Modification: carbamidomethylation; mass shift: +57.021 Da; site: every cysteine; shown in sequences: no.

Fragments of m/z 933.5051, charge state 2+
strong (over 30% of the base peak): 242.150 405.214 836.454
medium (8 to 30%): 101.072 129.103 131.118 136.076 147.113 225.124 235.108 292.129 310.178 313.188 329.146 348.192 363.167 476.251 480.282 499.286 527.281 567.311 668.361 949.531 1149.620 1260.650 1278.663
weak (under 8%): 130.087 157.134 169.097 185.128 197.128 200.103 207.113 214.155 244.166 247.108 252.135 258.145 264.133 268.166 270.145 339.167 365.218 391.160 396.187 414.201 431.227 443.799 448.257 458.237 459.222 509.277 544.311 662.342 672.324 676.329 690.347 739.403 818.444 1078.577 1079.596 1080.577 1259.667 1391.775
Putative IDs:
1) IQYAIQAELPATSGLYK (99%)
Modifications: none | Monoisotopic mass: 1864.9935 Da | Share of listed intensity explained: 84% | Backbone bonds with an ion: 13 of 16 | Source protein: Lipoprotein (FUT82_03590, A0A0B7GY65) | Order not shown by the fragments: I1-Q2, I5-Q6, G14-L15
Marked peaks: {"242.15": "b2", "836.45": "y8", "405.21": "b3", "363.17": "internal QYA", "476.25": "b4", "235.11": "internal YA", "136.08": "Y immonium", "225.12": "b2-NH3", "1149.62": "y11", "949.53": "y9", "668.36": "y6", "1260.65": "y12-NH3", "480.28": "y4", "567.31": "y5", "310.18": "y2", "129.10": "y1-H2O", "527.28": "internal PATSGL", "101.07": "Q immonium", "313.19": "internal AIQ", "292.13": "internal QY", "147.11": "y1", "329.15": "internal QAE", "348.19": "internal YAI", "207.11": "internal YA-CO", "270.15": "internal PAT", "252.14": "internal PAT-H2O", "169.10": "internal PA", "459.22": "b4-NH3", "157.13": "internal AI-CO", "1078.58": "y10", "414.20": "internal PATSG", "264.13": "internal QY-CO", "200.10": "internal QA", "185.13": "internal AI", "258.15": "internal SGL", "214.16": "a2", "458.24": "b4-H2O", "448.26": "a4", "130.09": "y1-NH3", "739.40": "y7", "818.44": "y8-H2O", "1259.67": "y12-H2O"}

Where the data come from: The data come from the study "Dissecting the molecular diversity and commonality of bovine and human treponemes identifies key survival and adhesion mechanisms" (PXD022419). Sample details: material: cell pellet. The digesting enzyme was trypsin. Instrument: Q Exactive.